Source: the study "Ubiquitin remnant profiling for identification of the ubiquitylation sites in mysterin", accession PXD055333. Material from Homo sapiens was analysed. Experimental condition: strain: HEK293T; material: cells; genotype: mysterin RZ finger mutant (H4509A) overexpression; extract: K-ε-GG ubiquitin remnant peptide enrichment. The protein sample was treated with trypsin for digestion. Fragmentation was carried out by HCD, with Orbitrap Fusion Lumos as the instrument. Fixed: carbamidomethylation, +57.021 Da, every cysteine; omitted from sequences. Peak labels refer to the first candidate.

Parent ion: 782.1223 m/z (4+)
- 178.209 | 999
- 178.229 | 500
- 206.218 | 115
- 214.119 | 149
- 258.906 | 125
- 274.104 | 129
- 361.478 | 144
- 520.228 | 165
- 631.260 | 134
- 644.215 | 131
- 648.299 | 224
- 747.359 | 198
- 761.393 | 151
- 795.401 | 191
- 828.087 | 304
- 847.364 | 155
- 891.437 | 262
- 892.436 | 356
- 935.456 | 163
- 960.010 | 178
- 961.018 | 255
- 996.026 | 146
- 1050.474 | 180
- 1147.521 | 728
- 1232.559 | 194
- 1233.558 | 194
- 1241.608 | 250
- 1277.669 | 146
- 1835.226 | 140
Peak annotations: y4+ at 520.228, y5+ +Q at 648.299, y6+ +V at 747.359, y8+ +TS at 935.456, y9+ +D at 1050.474, y10+ +P at 1147.521, y5-NH3+ at 631.260, b9-H2O+ at 847.364
Candidate sequences:
  GSGQGDSLYPVGYLDK(+114.04)QVPDTSVQETDR (low, 60%)
  none of these (low, 40%)
Observed mass: 3124.460 Da